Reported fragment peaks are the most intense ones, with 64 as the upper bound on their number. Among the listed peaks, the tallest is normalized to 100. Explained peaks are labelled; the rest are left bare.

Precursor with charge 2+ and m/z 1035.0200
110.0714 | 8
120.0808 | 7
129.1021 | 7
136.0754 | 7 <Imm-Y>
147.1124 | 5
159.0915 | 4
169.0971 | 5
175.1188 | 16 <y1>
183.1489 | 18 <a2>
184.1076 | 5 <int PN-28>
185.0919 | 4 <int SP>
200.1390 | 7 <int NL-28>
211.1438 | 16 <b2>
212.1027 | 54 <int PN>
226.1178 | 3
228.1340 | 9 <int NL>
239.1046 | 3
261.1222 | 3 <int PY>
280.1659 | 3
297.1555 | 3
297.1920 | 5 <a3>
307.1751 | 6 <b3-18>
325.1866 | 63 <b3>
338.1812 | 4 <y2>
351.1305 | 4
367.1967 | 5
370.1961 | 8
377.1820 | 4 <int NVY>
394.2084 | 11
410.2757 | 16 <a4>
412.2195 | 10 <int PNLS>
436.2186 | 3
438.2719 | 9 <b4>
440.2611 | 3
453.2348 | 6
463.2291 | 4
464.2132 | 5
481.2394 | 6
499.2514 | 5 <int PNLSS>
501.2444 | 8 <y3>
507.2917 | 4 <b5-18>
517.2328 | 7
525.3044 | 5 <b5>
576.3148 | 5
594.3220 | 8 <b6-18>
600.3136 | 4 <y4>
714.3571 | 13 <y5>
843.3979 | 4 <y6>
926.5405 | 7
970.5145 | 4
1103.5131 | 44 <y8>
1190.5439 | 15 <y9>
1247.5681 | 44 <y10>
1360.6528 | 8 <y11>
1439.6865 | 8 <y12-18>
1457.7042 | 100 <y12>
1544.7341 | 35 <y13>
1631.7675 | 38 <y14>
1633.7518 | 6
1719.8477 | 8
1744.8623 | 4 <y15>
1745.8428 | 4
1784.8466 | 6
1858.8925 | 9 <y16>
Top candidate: IPNLSSPIGSPYENVYYR
Confidence: 99%
Modified residues: none | Molecular formula: C95H141N23O29 | Calculated monoisotopic mass: 2068.0266 Da | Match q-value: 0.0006

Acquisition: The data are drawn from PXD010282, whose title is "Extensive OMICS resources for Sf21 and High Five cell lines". Species listed for the study: Spodoptera frugiperda and Trichoplusia ni. Sample conditions: strain: Sf21; material: cells; extract: tryptic peptides, high pH reversed-phase prefractionated; method: MaxQuant Andromeda peak list, HCD FTMS. Digest: trypsin. Processing: isotope clusters collapsed and converted to charge 1; other peaks left as measured.